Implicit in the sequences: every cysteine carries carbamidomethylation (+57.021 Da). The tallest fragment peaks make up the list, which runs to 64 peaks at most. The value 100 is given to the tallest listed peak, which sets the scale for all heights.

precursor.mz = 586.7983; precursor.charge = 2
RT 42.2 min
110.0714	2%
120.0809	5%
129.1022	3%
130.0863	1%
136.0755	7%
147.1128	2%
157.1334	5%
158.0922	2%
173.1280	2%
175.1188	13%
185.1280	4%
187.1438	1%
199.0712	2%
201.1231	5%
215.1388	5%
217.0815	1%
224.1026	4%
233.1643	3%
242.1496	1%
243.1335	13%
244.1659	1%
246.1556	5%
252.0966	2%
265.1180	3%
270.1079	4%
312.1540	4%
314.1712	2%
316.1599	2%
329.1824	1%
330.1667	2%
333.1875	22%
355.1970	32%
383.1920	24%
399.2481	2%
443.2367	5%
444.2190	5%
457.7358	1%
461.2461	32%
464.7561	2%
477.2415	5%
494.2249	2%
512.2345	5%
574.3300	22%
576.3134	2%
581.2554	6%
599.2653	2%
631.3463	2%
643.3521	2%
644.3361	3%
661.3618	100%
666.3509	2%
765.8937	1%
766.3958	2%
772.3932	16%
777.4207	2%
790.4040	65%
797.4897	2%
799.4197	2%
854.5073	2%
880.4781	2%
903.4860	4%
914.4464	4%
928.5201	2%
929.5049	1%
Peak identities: AL-CO internal 157.1334; y1-NH3 158.0922; SI-CO internal 173.1280; y1 175.1188; AL internal 185.1280; b2 199.0712; SI internal 201.1231; LE-CO internal 215.1388; ES internal 217.0815; IQ internal 242.1496; LE internal 243.1335; y2 246.1556; b3-H2O 252.0966; b3 270.1079; LES-H2O internal 312.1540; ALE internal 314.1712; y3-NH3 316.1599; SIQ internal 329.1824; LES internal 330.1667; y3 333.1875; a4 355.1970; b4 383.1920; y4-H2O 443.2367; y4-NH3 444.2190; y4 461.2461; b5-H2O 494.2249; b5 512.2345; y5 574.3300; b6-H2O 581.2554; b6 599.2653; y6-H2O 643.3521; y6-NH3 644.3361; y6 661.3618; y7-H2O 772.3932; y7 790.4040; y8 903.4860
Ranked matches:
1. (-17.03)-QSALESIQSAR (prob. 99%)
Precursor mass error: -1.1 ppm; Protein match: Polyamine deacetylase HDAC10 (HDAC10, Q969S8); Organism: Homo sapiens; Observed mass: 1171.582 Da; Stretches of unproven order: Q1-S2

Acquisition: Biological source: Homo sapiens. Precursors were fragmented using HCD.